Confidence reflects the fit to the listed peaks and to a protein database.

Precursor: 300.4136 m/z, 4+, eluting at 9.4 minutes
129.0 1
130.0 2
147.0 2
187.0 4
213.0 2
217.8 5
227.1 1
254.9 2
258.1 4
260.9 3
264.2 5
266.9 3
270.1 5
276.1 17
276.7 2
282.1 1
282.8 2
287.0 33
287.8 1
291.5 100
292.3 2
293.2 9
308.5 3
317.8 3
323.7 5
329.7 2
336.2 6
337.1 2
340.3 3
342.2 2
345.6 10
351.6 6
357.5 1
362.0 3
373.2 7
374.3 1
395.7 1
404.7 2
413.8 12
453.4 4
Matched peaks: no assignments
Candidate: unidentified
Measured neutral mass: 1197.625 Da

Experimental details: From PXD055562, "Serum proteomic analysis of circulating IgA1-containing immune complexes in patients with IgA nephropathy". This one is from Homo sapiens. The study asks which serum proteins travel with IgA1 in circulating immune complexes in IgA nephropathy. Serum IgA1 from patients and healthy controls was purified and separated by size exclusion chromatography into three molecular forms: immune complexes, polymeric IgA1 and monomeric IgA1. Each form was proteolytically digested and its proteome profiled by LC-MS. Conditions of this sample: material: blood serum; extract: monomeric IgA1 fraction. Digest: trypsin. MS/MS acquired on LTQ Orbitrap Velos. MS2 resolution: low (0.5 m/z tolerance).